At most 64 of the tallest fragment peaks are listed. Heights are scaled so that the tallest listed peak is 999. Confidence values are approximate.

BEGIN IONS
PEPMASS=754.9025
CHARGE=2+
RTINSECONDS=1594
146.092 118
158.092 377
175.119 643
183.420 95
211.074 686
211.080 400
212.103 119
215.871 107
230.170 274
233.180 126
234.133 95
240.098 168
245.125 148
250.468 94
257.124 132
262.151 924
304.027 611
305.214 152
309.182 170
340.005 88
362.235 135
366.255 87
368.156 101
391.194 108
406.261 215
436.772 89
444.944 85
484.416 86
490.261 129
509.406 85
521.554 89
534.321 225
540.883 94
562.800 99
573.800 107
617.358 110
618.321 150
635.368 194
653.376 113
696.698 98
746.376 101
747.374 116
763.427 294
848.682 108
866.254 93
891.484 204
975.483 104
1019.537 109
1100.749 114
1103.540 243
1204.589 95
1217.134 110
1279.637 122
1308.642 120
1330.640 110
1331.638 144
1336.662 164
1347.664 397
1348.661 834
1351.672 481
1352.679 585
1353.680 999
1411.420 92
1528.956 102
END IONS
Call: [TMTpro]-TGATQQQVESR, probability 99%
Formula: C55[13C]7H106N18[15N]2O23
Monoisotopic mass: 1507.7915 Da
Error: -0.7 ppm
Intensity explained: 32%
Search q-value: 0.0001
From protein: RCG32910, isoform CRA_b (Mcrip2, A6HD70)
Protein positions: 17-27
Organism: Rattus norvegicus
Neutral mass: 1507.790 Da
Assignments:
- y1, 175.119
- y2, 262.151
- y3, 391.194
- y4, 490.261
- y5, 618.321
- y6, 746.376
- y8, 975.483
- y10, 1103.540
- b1, 406.261
- b3, 534.321
- b4, 635.368
- b5, 763.427
- b6, 891.484
- b7, 1019.537
- y1-NH3, 158.092
- y2-NH3, 245.125
- b4-H2O, 617.358
- whole tag, 305.214

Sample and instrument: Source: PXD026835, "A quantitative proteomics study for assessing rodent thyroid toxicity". The sample analysed here came from Rattus norvegicus. Experimental condition: strain: Wistar (RjHan:WI), male; material: liver; fraction: 2. enzyme=trypsin. Spectra were recorded on Q Exactive HF using HCD fragmentation.